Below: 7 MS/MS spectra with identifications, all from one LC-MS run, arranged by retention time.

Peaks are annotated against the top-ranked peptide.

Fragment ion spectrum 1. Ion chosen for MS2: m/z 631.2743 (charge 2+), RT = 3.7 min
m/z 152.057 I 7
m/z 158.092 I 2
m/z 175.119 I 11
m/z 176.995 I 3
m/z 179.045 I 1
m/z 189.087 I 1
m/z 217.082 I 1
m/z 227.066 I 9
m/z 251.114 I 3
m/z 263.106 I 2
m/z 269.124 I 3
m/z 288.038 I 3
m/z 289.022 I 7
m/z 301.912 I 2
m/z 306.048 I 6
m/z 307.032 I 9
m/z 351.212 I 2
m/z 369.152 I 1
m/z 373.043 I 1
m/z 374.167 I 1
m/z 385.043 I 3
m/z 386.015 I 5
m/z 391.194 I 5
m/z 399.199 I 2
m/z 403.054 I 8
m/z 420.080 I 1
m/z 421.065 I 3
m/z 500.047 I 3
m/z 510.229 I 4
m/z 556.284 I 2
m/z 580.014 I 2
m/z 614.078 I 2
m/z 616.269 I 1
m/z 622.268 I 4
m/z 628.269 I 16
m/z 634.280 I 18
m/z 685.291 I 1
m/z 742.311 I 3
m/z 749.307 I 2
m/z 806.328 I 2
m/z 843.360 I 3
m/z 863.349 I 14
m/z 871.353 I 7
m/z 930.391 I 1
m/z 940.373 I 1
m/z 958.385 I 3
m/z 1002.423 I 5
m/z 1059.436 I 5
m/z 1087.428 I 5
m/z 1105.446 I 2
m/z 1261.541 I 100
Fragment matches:
* 175.119 = y1
* 391.194 = y3
* 634.280 = y6
* 749.307 = y7
* 806.328 = y8
* 863.349 = y9
* 510.229 = y10^2
* 399.199 = b3
* 628.269 = b6
* 685.291 = b7
* 742.311 = b8
* 871.353 = b9
* 958.385 = b10
* 1087.428 = b11
* 158.092 = y1-NH3
* 374.167 = y3-NH3
* 616.269 = y6-H2O
* 1002.423 = y10-NH3
* 940.373 = b10-H2O
* 843.360 = a9
* 930.391 = a10
* 1059.436 = a11
* 622.268 = p-H2O^2
* 1261.541 = p
First choice: (+42.01)-AERGGDGGESER 0.99
Modified residues: acetylation on the N-terminus
Calculated mass: 1260.5331 Da
Bond coverage: 10 of 11

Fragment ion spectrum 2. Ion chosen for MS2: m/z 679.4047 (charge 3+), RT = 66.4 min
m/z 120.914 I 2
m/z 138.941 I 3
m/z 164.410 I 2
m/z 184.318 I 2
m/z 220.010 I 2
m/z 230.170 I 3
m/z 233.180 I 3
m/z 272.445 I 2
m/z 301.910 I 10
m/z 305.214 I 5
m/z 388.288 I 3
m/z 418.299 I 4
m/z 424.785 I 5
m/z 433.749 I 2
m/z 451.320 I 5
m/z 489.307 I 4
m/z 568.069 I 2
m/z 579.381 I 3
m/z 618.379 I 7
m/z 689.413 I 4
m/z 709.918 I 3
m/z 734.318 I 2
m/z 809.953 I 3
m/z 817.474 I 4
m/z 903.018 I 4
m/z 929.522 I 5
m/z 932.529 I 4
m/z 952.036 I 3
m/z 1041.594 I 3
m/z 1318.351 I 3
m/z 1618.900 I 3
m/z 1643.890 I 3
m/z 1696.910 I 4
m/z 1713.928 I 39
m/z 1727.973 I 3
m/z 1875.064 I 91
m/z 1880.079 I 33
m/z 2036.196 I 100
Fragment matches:
* 451.320 = y1
* 579.381 = y2
* 424.785 = y4^2
* 489.307 = y5^2
* 709.918 = y9^2
* 1618.900 = y11
* 809.953 = y11^2
* 418.299 = b1
* 618.379 = b3
* 689.413 = b4
* 817.474 = b5
* 1041.594 = b7-H2O
* 2036.196 = p
* 305.214 = intact tag
First choice: (+304.21)-LAEAQIEELRQK(+304.21) 0.90
Modified residues: a TMTpro tag on the N-terminus and a TMTpro tag on K12
Calculated mass: 2035.1923 Da
Bond coverage: 8 of 11

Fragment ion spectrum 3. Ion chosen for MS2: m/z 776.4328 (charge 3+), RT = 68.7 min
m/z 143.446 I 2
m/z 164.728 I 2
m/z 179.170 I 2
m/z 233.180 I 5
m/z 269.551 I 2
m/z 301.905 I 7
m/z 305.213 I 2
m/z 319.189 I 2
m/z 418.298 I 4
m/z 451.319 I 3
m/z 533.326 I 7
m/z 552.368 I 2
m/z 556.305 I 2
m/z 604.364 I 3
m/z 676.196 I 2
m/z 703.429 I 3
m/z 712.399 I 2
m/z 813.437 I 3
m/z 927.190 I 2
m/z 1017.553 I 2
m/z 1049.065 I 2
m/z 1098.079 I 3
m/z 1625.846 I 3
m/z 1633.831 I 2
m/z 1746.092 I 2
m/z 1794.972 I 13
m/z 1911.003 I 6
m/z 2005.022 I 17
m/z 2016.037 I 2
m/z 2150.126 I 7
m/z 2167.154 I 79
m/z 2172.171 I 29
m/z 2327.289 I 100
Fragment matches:
* 451.319 = y1
* 552.368 = y2
* 712.399 = y3
* 1794.972 = y13
* 418.298 = b1
* 533.326 = b2
* 604.364 = b3
* 703.429 = b4
* 1017.553 = b7
* 2327.289 = p
* 305.213 = intact tag
First choice: (+304.21)-IDAVNAETIREVC(+57.02)TK(+304.21) 0.90
Modified residues: a TMTpro tag on the N-terminus, carbamidomethylation on C13 and a TMTpro tag on K15
Calculated mass: 2326.2812 Da
Bond coverage: 8 of 14

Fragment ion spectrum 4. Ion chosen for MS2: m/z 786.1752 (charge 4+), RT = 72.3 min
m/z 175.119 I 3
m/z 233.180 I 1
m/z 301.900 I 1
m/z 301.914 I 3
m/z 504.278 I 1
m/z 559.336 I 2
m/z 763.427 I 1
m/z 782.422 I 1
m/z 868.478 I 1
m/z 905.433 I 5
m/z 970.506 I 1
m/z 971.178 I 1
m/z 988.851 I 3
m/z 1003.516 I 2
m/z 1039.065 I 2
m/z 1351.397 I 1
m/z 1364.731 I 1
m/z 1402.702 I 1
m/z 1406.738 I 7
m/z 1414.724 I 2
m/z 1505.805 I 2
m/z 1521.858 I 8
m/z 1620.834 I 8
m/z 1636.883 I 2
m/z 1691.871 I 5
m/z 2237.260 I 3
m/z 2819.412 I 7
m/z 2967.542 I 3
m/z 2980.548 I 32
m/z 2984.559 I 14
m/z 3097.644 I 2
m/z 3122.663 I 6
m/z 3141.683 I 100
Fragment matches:
* 175.119 = y1
* 504.278 = y4
* 905.433 = y8
* 1521.858 = y11
* 1636.883 = y12
* 868.478 = y13^2
* 559.336 = b7^2
* 1406.738 = b9
* 1505.805 = b10
* 1620.834 = b11
* 1691.871 = b12
* 2237.260 = b14
* 3141.683 = p
First choice: (+304.21)-RQVQSLTC(+57.02)EVDALK(+304.21)GTNESLER 0.90
Modified residues: a TMTpro tag on the N-terminus, carbamidomethylation on C8 and a TMTpro tag on K14
Calculated mass: 3140.6745 Da
Bond coverage: 8 of 21

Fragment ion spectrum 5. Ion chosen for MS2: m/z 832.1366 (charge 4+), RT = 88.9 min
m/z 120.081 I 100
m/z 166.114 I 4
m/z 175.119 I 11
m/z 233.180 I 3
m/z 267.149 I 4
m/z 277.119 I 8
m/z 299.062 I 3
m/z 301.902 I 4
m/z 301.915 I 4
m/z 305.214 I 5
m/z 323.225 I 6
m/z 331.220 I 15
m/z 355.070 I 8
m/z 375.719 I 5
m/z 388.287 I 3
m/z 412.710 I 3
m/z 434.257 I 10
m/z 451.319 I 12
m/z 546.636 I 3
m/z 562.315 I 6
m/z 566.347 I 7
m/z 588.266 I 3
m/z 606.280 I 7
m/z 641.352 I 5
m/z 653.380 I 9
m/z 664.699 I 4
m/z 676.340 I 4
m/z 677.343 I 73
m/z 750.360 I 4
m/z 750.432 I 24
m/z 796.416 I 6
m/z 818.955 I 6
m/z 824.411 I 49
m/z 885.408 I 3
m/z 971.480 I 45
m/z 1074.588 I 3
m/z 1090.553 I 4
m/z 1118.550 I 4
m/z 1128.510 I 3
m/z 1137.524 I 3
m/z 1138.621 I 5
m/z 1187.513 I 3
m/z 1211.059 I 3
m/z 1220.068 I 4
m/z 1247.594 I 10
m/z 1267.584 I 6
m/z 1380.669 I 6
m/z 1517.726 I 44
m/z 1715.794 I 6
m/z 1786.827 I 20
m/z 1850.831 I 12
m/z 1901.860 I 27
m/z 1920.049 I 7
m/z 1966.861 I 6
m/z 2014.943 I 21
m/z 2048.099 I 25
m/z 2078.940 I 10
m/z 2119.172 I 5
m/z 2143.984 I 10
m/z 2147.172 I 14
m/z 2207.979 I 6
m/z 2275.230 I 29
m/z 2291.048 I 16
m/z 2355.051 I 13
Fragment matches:
* 175.119 = y1
* 331.220 = y2
* 166.114 = y2^2
* 606.280 = y4
* 1267.584 = y10
* 1380.669 = y11
* 1517.726 = y12
* 1850.831 = y15
* 2078.940 = y17
* 2207.979 = y18
* 2355.051 = y19
* 434.257 = b1
* 562.315 = b2
* 677.343 = b3
* 824.411 = b4
* 971.480 = b5
* 1118.550 = b6
* 1247.594 = b7
* 1137.524 = b16^2
* 1211.059 = b17^2
* 588.266 = y4-H2O
* 750.360 = y12-H2O^2
* 1715.794 = y14-CH4SO
* 1786.827 = y15-CH4SO
* 1901.860 = y16-CH4SO
* 2014.943 = y17-CH4SO
* 2143.984 = y18-CH4SO
* 2291.048 = y19-CH4SO
* 1128.510 = b16-H2O^2
* 796.416 = a4
* 1090.553 = a6
* 277.119 = internal FE
* 120.081 = immonium F
* 305.214 = intact tag
First choice: (+304.21)-EQDFFFELDAM(+15.99)DHLQSFIADC(+57.02)DRR 0.99
Modified residues: a TMTpro tag on the N-terminus, oxidation on M11 and carbamidomethylation on C21
Calculated mass: 3324.5141 Da
Bond coverage: 16 of 23

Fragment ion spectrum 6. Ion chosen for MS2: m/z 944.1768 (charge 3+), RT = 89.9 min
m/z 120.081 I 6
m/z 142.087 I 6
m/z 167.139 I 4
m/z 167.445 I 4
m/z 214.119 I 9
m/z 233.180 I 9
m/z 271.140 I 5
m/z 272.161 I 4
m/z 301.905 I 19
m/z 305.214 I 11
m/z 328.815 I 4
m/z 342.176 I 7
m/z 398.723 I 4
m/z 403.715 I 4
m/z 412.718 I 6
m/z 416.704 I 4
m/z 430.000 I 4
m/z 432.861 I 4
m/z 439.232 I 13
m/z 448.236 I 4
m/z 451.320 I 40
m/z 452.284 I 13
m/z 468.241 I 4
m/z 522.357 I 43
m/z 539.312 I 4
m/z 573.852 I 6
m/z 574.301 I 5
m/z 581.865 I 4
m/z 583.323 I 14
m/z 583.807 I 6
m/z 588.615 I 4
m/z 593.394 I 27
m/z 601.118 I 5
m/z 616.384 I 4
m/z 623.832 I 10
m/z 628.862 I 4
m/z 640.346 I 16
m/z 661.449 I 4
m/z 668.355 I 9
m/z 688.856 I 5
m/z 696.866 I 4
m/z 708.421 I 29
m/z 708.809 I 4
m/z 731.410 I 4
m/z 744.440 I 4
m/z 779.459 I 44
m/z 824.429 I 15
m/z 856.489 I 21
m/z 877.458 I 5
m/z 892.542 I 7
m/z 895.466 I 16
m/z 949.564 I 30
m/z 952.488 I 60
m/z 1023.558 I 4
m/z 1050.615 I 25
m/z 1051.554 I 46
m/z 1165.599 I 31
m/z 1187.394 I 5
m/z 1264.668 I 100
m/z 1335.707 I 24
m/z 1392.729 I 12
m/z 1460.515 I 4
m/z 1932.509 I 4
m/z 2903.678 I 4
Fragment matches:
* 451.320 = y1
* 522.357 = y2
* 593.394 = y3
* 708.421 = y4
* 779.459 = y5
* 892.542 = y6
* 949.564 = y7
* 1050.615 = y8
* 452.284 = b1
* 583.323 = b2
* 640.346 = b3
* 824.429 = b5
* 895.466 = b6
* 952.488 = b7
* 1051.554 = b8
* 1165.599 = b9
* 1264.668 = b10
* 1335.707 = b11
* 1392.729 = b12
* 877.458 = b6-H2O
* 1023.558 = a8
* 214.119 = internal VN
* 271.140 = internal GVN
* 272.161 = internal LTG
* 342.176 = internal AGVN
* 120.081 = immonium F
* 305.214 = intact tag
First choice: (+304.21)-FMGPSAGVNVAGMGSLTGIADAAK(+304.21) 0.99
Modified residues: a TMTpro tag on the N-terminus and a TMTpro tag on K24
Calculated mass: 2829.5014 Da
Bond coverage: 19 of 23

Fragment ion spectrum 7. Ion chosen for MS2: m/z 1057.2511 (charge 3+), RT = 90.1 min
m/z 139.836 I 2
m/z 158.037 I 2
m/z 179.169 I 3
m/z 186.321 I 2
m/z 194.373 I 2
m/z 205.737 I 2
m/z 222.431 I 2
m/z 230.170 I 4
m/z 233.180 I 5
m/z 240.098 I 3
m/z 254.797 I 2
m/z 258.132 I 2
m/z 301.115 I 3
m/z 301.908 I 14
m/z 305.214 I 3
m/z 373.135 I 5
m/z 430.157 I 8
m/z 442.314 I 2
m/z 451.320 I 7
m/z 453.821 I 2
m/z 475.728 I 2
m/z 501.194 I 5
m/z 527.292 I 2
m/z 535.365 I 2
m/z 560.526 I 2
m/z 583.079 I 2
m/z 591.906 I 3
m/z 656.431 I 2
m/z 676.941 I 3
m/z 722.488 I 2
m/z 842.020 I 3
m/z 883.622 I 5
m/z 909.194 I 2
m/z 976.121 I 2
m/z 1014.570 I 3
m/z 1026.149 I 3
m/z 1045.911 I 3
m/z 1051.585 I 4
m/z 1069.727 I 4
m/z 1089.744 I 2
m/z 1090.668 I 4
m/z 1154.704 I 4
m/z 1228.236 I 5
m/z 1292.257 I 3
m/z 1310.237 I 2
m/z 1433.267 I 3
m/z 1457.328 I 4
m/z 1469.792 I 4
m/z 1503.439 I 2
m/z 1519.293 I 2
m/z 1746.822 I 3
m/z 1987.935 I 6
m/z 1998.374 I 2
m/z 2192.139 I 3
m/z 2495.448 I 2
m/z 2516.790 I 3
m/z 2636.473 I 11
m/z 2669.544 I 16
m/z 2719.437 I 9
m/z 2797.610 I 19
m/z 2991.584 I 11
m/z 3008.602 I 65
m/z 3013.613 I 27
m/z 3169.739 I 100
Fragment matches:
* 451.320 = y1
* 883.622 = y2
* 442.314 = y2^2
* 1069.727 = y4
* 535.365 = y4^2
* 591.906 = y5^2
* 656.431 = y6^2
* 976.121 = y11^2
* 2669.544 = y17
* 2797.610 = y19
* 373.135 = b3
* 430.157 = b4
* 501.194 = b5
* 1987.935 = b17
* 2719.437 = b21
* 240.098 = b2-H2O
* 3169.739 = p
* 301.115 = internal QDG
* 527.292 = internal IRQE
* 305.214 = intact tag
First choice: (+42.01)-SQDGASQFQEVIRQELELSVK(+304.21)K(+304.21) 0.90
Modified residues: acetylation on the N-terminus, a TMTpro tag on K21 and a TMTpro tag on K22
Calculated mass: 3168.7276 Da
Bond coverage: 9 of 21

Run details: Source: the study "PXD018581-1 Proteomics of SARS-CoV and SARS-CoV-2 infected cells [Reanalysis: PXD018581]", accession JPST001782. Recorded for this sample: organism: Homo sapiens; strain: H1299; material: cells. The digesting enzyme was trypsin. What were the spectra measured on? Q Exactive HF-X.